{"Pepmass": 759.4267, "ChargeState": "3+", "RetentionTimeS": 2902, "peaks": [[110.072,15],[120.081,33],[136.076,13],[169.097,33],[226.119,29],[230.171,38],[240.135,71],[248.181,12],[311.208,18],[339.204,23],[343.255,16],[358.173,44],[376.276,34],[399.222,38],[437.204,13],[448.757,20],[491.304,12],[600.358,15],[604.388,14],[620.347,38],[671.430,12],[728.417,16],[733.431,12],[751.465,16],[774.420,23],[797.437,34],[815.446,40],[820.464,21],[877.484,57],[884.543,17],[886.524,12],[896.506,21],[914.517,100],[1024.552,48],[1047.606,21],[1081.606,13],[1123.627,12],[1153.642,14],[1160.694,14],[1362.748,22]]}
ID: (+229.16)-LEQQSVPAAVFGSLK(+229.16)ED, near certain, 98%
Elemental formula: C96[13C]8H168N22[15N]2O32; Calculated mass: 2275.2466 Da; Error: +5.1 ppm; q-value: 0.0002; Species: Rattus norvegicus
What each peak is:
120.081 F immonium
169.097 int(PA)
230.171 cleaved tag
240.135 int(PAA)
339.204 int(VPAA)
343.255 b1+
600.358 b3+
620.347 y3+
728.417 b4+
733.431 y4+
797.437 b5-H2O+
815.446 b5+
820.464 y5+
877.484 y6+
886.524 a6+
896.506 b6-H2O+
914.517 b6+
1024.552 y7+
1123.627 y8+
1153.642 b9+
1362.748 y11+

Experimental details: The sample material stems from Rattus norvegicus. Conditions of this sample: material: adenohypophysis; multiplexed conditions: negative control and GnRH (gonadorelin) treated. The digesting enzyme was trypsin. Recorded with HCD fragmentation (instrument: Q Exactive HF).